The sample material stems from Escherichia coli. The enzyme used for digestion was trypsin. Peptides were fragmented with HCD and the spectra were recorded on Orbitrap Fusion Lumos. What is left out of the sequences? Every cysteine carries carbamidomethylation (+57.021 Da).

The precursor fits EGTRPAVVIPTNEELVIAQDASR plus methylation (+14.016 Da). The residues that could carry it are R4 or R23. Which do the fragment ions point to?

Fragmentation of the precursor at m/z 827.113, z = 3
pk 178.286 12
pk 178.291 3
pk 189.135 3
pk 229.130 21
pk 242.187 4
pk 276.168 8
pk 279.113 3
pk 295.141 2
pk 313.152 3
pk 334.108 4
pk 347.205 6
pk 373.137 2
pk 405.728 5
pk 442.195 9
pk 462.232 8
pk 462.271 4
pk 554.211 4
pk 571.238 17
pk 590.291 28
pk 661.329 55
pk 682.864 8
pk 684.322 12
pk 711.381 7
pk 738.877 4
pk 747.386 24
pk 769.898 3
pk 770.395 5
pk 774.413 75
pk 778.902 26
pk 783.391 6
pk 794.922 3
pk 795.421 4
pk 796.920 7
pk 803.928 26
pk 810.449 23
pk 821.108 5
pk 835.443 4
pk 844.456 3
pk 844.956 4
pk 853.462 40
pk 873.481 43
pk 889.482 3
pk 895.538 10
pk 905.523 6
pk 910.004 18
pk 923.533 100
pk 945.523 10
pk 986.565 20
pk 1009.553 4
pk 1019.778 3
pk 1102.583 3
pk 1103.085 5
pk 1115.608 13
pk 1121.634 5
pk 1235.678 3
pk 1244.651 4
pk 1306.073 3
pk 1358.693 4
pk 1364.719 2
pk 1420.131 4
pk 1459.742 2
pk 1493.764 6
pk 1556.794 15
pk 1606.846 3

The site that agrees with y6 at 661.329, y7 at 774.413 and b9 at 923.533 is R23 and not R4. It is on R23, making the peptide EGTRPAVVIPTNEELVIAQDASR(me).

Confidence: highly likely
Identified fragments: y1 189.135; y2 276.168; int. PTN-H2O 295.141; int. PTN 313.152; y3 347.205; int. NEE 373.137; b8 2+ 405.728; int. PTNE 442.195; y4 462.232; b9 2+ 462.271; int. PTNEE 571.238; y5 590.291; y6 661.329; b13 2+ 682.864; int. PTNEEL 684.322; b7 711.381; b14-NH3 2+ 738.877; b14 2+ 747.386; y14-H2O 2+ 769.898; y14-NH3 2+ 770.395; y7 774.413; y14 2+ 778.902; b15-H2O 2+ 794.922; b15-NH3 2+ 795.421; b15 2+ 803.928; b8 810.449; p-H2O 3+ 821.108; y15 2+ 835.443; b16-H2O 2+ 844.456; b16-NH3 2+ 844.956; b16 2+ 853.462; y8 873.481; a9 895.538; b9-H2O 905.523; b17 2+ 910.004; b9 923.533; b18 2+ 945.523; y9 986.565; b19 2+ 1009.553; b21 2+ 1102.583; b21 2+ M+1 1103.085; y10 1115.608; b11 1121.634; b12 1235.678; y11 1244.651; y12 1358.693; b13 1364.719; y13 1459.742; b14 1493.764; y14 1556.794; b15 1606.846